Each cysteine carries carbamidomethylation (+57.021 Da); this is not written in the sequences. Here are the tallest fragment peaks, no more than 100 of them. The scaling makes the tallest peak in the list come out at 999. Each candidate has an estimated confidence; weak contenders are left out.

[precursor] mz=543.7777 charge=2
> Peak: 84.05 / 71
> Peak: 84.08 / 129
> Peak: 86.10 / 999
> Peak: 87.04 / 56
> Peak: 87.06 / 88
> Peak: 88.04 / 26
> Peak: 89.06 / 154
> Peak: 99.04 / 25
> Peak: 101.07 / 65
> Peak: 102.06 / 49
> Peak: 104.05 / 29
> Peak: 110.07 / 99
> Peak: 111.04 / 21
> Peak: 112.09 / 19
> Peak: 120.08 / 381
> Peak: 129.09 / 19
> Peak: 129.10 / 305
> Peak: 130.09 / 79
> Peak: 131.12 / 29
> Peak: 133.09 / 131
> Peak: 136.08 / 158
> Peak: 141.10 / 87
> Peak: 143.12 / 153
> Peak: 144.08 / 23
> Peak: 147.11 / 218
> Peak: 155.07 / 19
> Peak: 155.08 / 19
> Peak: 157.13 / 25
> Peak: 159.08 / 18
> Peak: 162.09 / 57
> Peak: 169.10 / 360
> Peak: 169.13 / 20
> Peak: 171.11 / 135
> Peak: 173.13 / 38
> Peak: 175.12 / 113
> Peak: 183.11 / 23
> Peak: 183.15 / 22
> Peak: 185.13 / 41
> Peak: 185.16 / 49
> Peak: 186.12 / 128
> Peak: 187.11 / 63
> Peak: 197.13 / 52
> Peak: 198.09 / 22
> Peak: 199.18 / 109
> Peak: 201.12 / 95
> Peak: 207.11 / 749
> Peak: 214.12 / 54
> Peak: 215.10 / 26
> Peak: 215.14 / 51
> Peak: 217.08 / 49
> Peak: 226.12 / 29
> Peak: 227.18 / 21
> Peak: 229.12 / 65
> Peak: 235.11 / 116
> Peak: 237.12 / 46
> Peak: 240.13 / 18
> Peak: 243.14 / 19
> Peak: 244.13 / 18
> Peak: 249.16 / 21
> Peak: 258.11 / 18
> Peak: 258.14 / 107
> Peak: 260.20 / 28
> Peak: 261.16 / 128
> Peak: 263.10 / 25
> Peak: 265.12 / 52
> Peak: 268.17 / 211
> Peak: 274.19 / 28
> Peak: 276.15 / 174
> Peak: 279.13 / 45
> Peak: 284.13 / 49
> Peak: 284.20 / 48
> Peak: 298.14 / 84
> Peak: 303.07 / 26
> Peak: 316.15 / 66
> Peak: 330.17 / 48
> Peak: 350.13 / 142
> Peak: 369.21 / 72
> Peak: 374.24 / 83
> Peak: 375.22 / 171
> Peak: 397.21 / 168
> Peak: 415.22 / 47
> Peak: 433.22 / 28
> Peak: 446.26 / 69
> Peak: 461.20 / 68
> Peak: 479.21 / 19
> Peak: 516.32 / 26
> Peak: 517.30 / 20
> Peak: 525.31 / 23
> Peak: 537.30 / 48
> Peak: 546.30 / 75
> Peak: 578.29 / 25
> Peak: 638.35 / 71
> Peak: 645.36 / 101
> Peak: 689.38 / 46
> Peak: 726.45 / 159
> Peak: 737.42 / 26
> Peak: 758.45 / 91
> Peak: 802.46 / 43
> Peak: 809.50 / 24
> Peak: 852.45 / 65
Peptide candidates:
1) SFDVTYLNK, 99%
Mods: none
Monoisotopic mass: 1085.5393 Da
Error: +1.4 ppm
Matched intensity: 45%
Cleavages seen: 7 of 8
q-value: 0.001
Neutral mass: 1085.541 Da
Ion assignments:
y1	147.11
y2	261.16
y3	374.24
y4	537.30
y5	638.35
y6	737.42
y6^2	369.21
y7	852.45
b2	235.11
b3	350.13
y1-H2O	129.10
y1-NH3	130.09
y2-NH3	244.13
a2	207.11
int DVT-H2O	298.14
int DVT	316.15
int DVTY	479.21
K-NH3 immonium	84.08
L/I immonium	86.10
N immonium	87.06
D immonium	88.04
F immonium	120.08
Y immonium	136.08

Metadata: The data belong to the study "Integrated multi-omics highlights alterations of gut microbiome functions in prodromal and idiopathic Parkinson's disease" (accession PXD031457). Experimental condition: organism: human gut metagenome; material: feces. The digestion used trypsin. Instrument of acquisition: Q Exactive HF.